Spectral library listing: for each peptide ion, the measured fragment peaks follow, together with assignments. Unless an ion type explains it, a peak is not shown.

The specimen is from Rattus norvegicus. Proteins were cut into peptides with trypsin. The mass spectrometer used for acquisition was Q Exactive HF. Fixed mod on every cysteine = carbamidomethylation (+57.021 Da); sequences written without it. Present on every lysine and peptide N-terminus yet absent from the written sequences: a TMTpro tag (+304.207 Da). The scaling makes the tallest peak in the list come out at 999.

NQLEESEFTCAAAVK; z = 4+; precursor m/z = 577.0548
120.08 : 310 <Imm-F>; 305.21 : 121 <cleaved tag>; 419.26 : 243 <b1>; 451.32 : 990 <y1>; 530.29 : 69 <b2-NH3>;
547.32 : 999 <b2>; 550.39 : 527 <y2>; 621.43 : 354 <y3>; 660.40 : 397 <b3>; 692.46 : 222 <y4>;
763.50 : 97 <y5>; 789.44 : 349 <b4>; 918.49 : 213 <b5>; 923.53 : 69 <y6>; 987.51 : 136 <b6-H2O>;
1005.52 : 82 <b6>; 1116.55 : 145 <b7-H2O>; 1134.56 : 204 <b7>
Confidence in the match: 0.99

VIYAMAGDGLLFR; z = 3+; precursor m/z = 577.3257
120.08 : 143 <Imm-F>; 136.08 : 429 <Imm-Y>; 158.09 : 29 <y1-NH3>; 175.09 : 79 <int AM-CO>; 175.12 : 114 <y1>;
203.08 : 38 <int AM>; 230.08 : 26 <int GDG>; 235.11 : 31 <int YA>; 305.16 : 66 <y2-NH3>; 305.21 : 46 <cleaved tag>;
322.19 : 69 <y2>; 343.16 : 37 <int GDGL>; 376.29 : 91 <a1>; 404.28 : 377 <b1>; 418.25 : 42 <y3-NH3>;
435.27 : 100 <y3>; 517.37 : 674 <b2>; 548.36 : 41 <y4>; 605.38 : 498 <y5>; 652.44 : 57 <a3>;
680.43 : 819 <b3>; 720.40 : 135 <y6>; 723.47 : 54 <a4>; 751.47 : 999 <b4>; 759.41 : 36 <y7-H2O>;
777.42 : 714 <y7>; 830.45 : 30 <y8-H2O>; 848.46 : 567 <y8>; 882.51 : 99 <b5>; 979.50 : 196 <y9>;
1050.54 : 66 <y10>
Confidence in the match: 0.99